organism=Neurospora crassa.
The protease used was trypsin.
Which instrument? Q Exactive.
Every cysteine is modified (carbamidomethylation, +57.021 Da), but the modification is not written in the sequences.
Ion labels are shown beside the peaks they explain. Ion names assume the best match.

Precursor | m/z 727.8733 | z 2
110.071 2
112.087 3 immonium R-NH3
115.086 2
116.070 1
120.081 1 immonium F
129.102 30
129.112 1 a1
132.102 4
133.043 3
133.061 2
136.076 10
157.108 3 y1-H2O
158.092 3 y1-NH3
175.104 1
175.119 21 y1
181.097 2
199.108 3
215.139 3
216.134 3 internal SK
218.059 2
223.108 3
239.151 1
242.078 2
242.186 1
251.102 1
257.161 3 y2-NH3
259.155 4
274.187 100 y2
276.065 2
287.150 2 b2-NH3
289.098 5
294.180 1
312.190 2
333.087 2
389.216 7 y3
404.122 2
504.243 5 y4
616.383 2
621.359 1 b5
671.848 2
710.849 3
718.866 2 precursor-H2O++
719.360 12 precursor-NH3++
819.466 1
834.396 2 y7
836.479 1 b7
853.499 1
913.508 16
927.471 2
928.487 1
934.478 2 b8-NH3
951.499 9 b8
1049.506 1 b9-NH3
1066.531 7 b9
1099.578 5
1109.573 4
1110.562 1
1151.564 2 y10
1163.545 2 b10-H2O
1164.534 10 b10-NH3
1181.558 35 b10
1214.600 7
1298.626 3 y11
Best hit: RFFGLSKDDDVR (firm, 99%)
Bond coverage: 8 of 11 | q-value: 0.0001 | From protein: 40S ribosomal protein S6 (NCU08502, V5INQ2) | Neutral mass: 1453.732 Da